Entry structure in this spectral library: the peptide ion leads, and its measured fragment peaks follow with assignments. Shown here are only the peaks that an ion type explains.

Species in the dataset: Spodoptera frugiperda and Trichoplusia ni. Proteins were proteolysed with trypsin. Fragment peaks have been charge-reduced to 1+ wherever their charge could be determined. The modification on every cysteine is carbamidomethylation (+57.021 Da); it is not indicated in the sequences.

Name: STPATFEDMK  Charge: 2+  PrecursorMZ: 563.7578
[120.081, 6] (Imm-F)
[129.102, 5] (y1-H2O)
[141.102, 8] (internal-PA-CO)
[147.112, 4] (y1)
[161.092, 9] (a2)
[169.098, 5] (internal-PA)
[189.087, 9] (b2)
[270.147, 6] (internal-TPA)
[278.154, 22] (y2)
[661.286, 24] (internal-PATFED)
[669.296, 8] (y5)
[770.334, 30] (y6)
[841.378, 23] (y7)
[938.430, 100] (y8)
P(correct): 99%

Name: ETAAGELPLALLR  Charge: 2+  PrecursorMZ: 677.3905
[143.082, 1] (internal-AA)
[173.093, 2] (internal-TA)
[175.119, 5] (y1)
[187.072, 3] (internal-GE)
[200.103, 1] (internal-AAG)
[203.103, 4] (a2)
[211.145, 1] (internal-LP)
[213.087, 12] (b2-H2O)
[231.098, 5] (b2)
[243.134, 1] (internal-EL)
[258.109, 5] (internal-AGE)
[282.181, 2] (internal-PLA)
[284.124, 20] (b3-H2O)
[288.203, 3] (y2)
[300.153, 4] (internal-GEL)
[302.135, 9] (b3)
[329.146, 4] (internal-AAGE)
[340.188, 1] (internal-ELP)
[345.178, 1] (a4)
[355.162, 11] (b4-H2O)
[371.193, 2] (internal-AGEL)
[373.172, 2] (b4)
[395.267, 2] (internal-LPLA)
[401.287, 3] (y3)
[412.183, 9] (b5-H2O)
[430.193, 2] (b5)
[453.272, 1] (internal-ELPL)
[472.325, 4] (y4)
[508.351, 1] (internal-PLALL)
[541.226, 7] (b6-H2O)
[559.237, 3] (b6)
[585.410, 3] (y5)
[654.311, 2] (b7-H2O)
[665.439, 3] (y6-NH3)
[668.381, 1] (precursor-H2O^2)
[682.462, 100] (y6)
[778.517, 1] (y7-NH3)
[795.547, 40] (y7)
[906.576, 1] (y8-H2O)
[924.591, 21] (y8)
[963.596, 3] (y9-H2O)
[981.611, 91] (y9)
[1052.648, 44] (y10)
[1123.685, 29] (y11)
P(correct): 99%

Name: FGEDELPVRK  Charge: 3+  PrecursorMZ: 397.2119
[120.081, 95] (Imm-F)
[129.102, 7] (y1-H2O)
[130.086, 3] (y1-NH3)
[147.112, 7] (y1)
[159.076, 7] (internal-GE-CO)
[177.101, 3] (a2)
[187.071, 11] (internal-GE)
[197.128, 7] (internal-PV)
[205.097, 7] (b2)
[217.082, 2] (internal-ED-CO)
[227.065, 3] (internal-ED-H2O)
[245.076, 14] (internal-ED)
[250.172, 16] (y4^2)
[302.100, 12] (internal-GED)
[303.214, 3] (y2)
[334.141, 6] (b3)
[371.240, 24] (y6^2)
[402.282, 11] (y3)
[449.165, 10] (b4)
[482.309, 8] (y4-NH3)
[499.336, 100] (y4)
[521.783, 3] (y9^2)
[612.417, 12] (y5)
[741.458, 9] (y6)
[856.484, 17] (y7)
P(correct): 99%

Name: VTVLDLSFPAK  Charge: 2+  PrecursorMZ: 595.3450
[120.081, 1] (Imm-F)
[129.102, 2] (y1-H2O)
[130.086, 1] (y1-NH3)
[147.113, 7] (y1)
[169.097, 2] (internal-PA)
[173.129, 46] (a2)
[183.113, 26] (b2-H2O)
[185.165, 12] (internal-VL-CO)
[201.123, 38] (b2)
[213.160, 5] (internal-VL)
[218.150, 2] (y2)
[229.118, 2] (internal-LD)
[245.129, 2] (internal-FP)
[282.182, 41] (b3-H2O)
[297.192, 2] (y3-H2O)
[300.192, 2] (b3)
[315.203, 75] (y3)
[328.187, 5] (internal-VLD)
[385.279, 2] (a4)
[413.274, 2] (b4)
[462.272, 18] (y4)
[510.291, 1] (b5-H2O)
[528.302, 2] (b5)
[549.303, 18] (y5)
[662.391, 31] (y6)
[777.414, 78] (y7)
[890.499, 100] (y8)
[989.566, 73] (y9)
[1090.617, 26] (y10)
P(correct): 99%

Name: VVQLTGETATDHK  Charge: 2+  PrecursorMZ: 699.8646
[171.150, 33] (a2)
[199.145, 17] (b2)
[214.156, 8] (internal-QL-CO)
[242.150, 9] (internal-QL)
[284.172, 29] (y2)
[327.203, 52] (b3)
[500.245, 6] (y4)
[571.281, 7] (y5)
[672.331, 8] (y6)
[858.398, 44] (y8)
[941.437, 10] (y9-H2O)
[959.443, 100] (y9)
[1072.516, 54] (y10)
[1182.572, 19] (y11-H2O)
[1183.561, 26] (y11-NH3)
[1200.597, 10] (y11)
P(correct): 99%

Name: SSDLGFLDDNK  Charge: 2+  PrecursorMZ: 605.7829
[120.081, 4] (Imm-F)
[129.103, 7] (y1-H2O)
[130.087, 1] (y1-NH3)
[147.077, 14] (a2)
[147.113, 3] (y1)
[157.061, 10] (b2-H2O)
[175.072, 12] (b2)
[177.102, 2] (internal-GF-CO)
[201.124, 12] (internal-DL-CO)
[203.066, 1] (internal-SD)
[205.098, 3] (internal-GF)
[229.119, 5] (internal-DL)
[244.129, 4] (y2-NH3)
[261.156, 20] (y2)
[272.088, 39] (b3-H2O)
[286.140, 5] (internal-DLG)
[290.098, 53] (b3)
[318.182, 4] (internal-LGF)
[344.148, 3] (internal-LDD)
[359.156, 3] (y3-NH3)
[375.187, 4] (a4)
[376.183, 16] (y3)
[403.183, 2] (b4)
[433.208, 4] (internal-DLGF)
[442.193, 3] (b5-H2O)
[460.203, 3] (b5)
[474.180, 3] (y4-NH3)
[491.210, 22] (y4)
[587.270, 2] (y5-NH3)
[734.343, 2] (y6-NH3)
[751.364, 22] (y6)
[790.375, 2] (y7-H2O)
[791.361, 4] (y7-NH3)
[808.384, 100] (y7)
[921.468, 23] (y8)
[1036.495, 25] (y9)
P(correct): 99%